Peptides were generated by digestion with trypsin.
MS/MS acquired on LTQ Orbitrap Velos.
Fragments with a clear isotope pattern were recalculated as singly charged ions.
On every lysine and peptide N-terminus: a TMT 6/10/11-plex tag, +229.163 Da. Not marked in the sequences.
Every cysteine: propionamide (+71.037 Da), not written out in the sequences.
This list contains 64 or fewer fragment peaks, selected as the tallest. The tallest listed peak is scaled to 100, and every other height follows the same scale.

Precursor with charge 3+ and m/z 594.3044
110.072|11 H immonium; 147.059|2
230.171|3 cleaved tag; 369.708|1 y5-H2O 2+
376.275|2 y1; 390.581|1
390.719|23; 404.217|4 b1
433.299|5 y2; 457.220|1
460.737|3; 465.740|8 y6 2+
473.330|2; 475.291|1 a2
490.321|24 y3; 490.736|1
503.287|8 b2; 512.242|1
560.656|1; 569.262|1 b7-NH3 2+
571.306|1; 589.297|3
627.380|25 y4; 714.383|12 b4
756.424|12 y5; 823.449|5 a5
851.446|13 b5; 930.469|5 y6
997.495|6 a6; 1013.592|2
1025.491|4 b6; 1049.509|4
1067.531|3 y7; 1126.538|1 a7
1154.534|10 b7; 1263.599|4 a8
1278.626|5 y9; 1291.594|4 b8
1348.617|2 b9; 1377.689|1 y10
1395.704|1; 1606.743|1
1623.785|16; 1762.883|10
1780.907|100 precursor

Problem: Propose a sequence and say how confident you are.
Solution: CVPNHCEHGGK - 99%

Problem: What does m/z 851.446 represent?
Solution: Ion b5 is the peak at m/z 851.446: the first 5 residues (CVPNH), charge 1+.

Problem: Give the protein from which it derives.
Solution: Contactin-associated protein-like 2 (Cntnap2, Q9CPW0), residues 558 to 568.

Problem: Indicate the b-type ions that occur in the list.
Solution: b1, b2, b4, b5, b6, b7, b8 and b9.